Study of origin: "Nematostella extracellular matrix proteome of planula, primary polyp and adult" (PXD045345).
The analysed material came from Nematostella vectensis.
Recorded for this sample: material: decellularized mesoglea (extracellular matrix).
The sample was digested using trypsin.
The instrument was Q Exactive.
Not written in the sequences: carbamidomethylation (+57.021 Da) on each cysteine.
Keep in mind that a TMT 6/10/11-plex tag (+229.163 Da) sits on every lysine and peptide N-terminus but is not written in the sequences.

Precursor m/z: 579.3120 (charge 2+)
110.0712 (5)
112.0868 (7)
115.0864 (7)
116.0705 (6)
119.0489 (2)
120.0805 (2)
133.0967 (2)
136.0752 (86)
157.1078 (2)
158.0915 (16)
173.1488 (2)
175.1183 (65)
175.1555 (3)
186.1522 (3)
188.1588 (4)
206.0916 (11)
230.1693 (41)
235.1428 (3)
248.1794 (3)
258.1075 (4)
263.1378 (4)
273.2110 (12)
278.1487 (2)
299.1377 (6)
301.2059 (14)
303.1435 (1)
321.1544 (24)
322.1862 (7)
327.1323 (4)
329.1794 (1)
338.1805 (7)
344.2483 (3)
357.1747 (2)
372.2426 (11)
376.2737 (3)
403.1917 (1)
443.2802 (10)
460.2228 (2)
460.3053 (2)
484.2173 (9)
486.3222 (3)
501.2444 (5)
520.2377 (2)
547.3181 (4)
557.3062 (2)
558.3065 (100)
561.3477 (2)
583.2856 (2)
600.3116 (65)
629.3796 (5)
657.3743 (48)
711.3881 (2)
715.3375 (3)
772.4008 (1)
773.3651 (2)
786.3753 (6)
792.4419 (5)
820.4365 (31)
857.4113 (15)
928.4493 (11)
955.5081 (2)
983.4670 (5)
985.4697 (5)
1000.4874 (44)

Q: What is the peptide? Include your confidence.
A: AAADVYYR (99%)

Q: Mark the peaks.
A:
  175.12 y1 +R
  338.18 y2 +Y
  501.24 y3 +Y
  600.31 y4 +V
  715.34 y5 +D
  786.38 y6 +A
  857.41 y7 +A
  301.21 b1 +A
  372.24 b2 +A
  443.28 b3 +A
  558.31 b4 +D
  657.37 b5 +V
  820.44 b6 +Y
  157.11 y1-H2O
  158.09 y1-NH3
  321.15 y2-NH3
  484.22 y3-NH3
  583.29 y4-NH3
  273.21 a1
  344.25 a2
  629.38 a5
  792.44 a6
  235.14 VY-CO internal
  258.11 AAD internal
  263.14 VY internal
  299.14 YY-CO internal
  327.13 YY internal
  357.17 AADV internal
  112.09 immonium R-NH3
  136.08 immonium Y
  230.17 cleaved tag

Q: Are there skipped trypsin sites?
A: There are none.

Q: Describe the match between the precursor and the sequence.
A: The calculated m/z is 579.3113, so the error is +1.3 ppm.

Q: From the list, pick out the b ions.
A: b1, b2, b3, b4, b5 and b6.

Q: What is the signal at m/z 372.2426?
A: Peak m/z 372.2426 -> b2: the first 2 residues (AA), charge 1+.